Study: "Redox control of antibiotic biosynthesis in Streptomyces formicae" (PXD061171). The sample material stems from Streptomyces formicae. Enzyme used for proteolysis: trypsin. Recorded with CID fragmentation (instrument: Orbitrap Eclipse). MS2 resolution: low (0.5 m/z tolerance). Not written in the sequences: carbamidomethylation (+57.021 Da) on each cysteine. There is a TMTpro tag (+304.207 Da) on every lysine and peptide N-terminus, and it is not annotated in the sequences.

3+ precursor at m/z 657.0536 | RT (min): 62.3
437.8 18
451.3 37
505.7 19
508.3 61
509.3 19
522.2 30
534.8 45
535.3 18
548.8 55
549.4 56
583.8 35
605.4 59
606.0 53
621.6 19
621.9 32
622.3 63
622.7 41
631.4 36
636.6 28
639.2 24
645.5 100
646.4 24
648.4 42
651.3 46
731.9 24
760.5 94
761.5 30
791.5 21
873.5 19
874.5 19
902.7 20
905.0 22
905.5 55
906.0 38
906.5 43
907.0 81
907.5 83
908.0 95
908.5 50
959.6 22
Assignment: VNIGTIGHIDHGK (prob. 99%)
Modified residues: only the fixed ones; Formula: C75[13C]14H147N21[15N]4O24; Theoretical neutral mass: 1968.1402 Da; Precursor mass error: -0.6 ppm; Explained intensity: 38%; Bonds covered: 8 of 12; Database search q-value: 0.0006; From protein: Elongation factor Tu (tuf, A0A291QDM5); Measured neutral mass: 1968.139 Da; Specificity: one end was not made by the enzyme; Order not fixed by the main ion series: V1-I3, G4-I6
Fragment ions: y1 = 451.3 | y6^2 = 505.7 | y2 = 508.3 | y2 13C = 509.3 | b8^2 = 548.8 | b9^2 = 605.4 | b3 = 631.4 | y3 = 645.5 | y3 13C = 646.4 | parent-H2O^3 = 651.3 | b11^2 = 731.9 | y4 = 760.5 | y5 = 873.5 | b6 = 902.7 | b7 = 959.6